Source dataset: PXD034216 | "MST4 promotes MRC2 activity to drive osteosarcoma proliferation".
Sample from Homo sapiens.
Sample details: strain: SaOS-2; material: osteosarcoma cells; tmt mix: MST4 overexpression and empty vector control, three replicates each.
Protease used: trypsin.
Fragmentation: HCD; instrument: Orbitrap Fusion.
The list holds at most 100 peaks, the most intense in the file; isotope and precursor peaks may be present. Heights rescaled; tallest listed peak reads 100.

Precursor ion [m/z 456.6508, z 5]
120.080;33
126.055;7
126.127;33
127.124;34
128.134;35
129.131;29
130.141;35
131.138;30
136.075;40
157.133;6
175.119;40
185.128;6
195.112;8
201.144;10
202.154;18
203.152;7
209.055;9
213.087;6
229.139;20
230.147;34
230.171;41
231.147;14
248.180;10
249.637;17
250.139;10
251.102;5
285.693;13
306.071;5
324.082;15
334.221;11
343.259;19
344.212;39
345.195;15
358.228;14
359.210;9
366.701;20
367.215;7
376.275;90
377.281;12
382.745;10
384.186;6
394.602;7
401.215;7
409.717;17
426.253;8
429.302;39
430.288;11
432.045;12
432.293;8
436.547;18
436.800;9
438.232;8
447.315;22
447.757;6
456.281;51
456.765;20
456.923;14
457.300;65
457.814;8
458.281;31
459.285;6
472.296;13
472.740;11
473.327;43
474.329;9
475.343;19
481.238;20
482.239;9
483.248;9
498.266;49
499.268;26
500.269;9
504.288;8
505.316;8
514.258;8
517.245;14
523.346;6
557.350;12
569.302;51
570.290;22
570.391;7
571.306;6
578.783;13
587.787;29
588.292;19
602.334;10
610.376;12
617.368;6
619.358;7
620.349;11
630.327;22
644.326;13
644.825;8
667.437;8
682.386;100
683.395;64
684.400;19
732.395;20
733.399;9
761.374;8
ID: (+229.16)-HHLDPDTELMPPPPPK(+229.16)
How sure: 0.99
Modifications: a TMT 6/10/11-plex tag on the N-terminus and a TMT 6/10/11-plex tag on K16; Mass error: -0.4 ppm; Share of listed intensity explained: 31%; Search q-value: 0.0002; Protein: mRNA-capping enzyme (RNGTT, O60942); Stretches of unproven order: H1-H2, P5-D6, T7-E8, M10-P11
Peak assignments:
376.275,y1
473.327,y2
230.171,tag ion
130.141,reporter ion
128.134,reporter ion
127.124,reporter ion
126.127,reporter ion
131.138,reporter ion
129.131,reporter ion
587.787,b8++
732.395,b4
366.701,b4++
588.292,b8++ isotope
285.693,y3++
578.783,b8-H2O++
644.326,b9++
377.281,y1 isotope
334.221,y4++
472.740,b6++
382.745,y5++
733.399,b4 isotope
474.329,y2 isotope
504.288,b2
644.825,b9++ isotope
514.258,b7-H2O++
667.437,y4
570.391,y3
617.368,b3